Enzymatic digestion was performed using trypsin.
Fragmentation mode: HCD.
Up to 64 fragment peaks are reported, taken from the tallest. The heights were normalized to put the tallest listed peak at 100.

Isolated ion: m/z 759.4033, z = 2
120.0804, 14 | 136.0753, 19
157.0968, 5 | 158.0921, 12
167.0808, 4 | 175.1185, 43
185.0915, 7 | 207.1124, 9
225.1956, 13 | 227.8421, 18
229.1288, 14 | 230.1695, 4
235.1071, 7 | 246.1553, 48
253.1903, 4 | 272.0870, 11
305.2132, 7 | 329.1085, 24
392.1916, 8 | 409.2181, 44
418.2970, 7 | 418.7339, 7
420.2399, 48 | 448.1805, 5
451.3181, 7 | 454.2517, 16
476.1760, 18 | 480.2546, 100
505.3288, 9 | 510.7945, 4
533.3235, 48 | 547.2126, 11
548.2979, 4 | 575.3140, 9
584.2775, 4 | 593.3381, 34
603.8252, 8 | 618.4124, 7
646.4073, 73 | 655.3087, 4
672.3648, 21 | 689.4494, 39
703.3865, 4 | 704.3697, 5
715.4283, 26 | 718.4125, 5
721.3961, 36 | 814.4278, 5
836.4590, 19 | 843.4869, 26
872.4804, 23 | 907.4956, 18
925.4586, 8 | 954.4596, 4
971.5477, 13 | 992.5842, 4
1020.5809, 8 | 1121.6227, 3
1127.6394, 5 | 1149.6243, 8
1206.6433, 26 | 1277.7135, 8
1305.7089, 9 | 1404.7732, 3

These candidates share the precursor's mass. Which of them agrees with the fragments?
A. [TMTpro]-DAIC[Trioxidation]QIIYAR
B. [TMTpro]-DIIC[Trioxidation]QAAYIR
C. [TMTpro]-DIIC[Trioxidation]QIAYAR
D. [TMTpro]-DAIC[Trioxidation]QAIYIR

C ([TMTpro]-DIIC[Trioxidation]QIAYAR). Matched b and y ions: 4 for A, 7 for B, 10 for C and 3 for D.

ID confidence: 90%
Explained peaks:
m/z 175.1185: y1
m/z 246.1553: y2
m/z 409.2181: y3
m/z 480.2546: y4
m/z 593.3381: y5
m/z 721.3961: y6
m/z 420.2399: b1
m/z 533.3235: b2
m/z 646.4073: b3
m/z 925.4586: b5
m/z 158.0921: y1-NH3
m/z 229.1288: y2-NH3
m/z 392.1916: y3-NH3
m/z 704.3697: y6-NH3
m/z 505.3288: a2
m/z 618.4124: a3
m/z 207.1124: int AY-CO
m/z 235.1071: int AY
m/z 136.0753: Imm-Y
m/z 305.2132: tag ion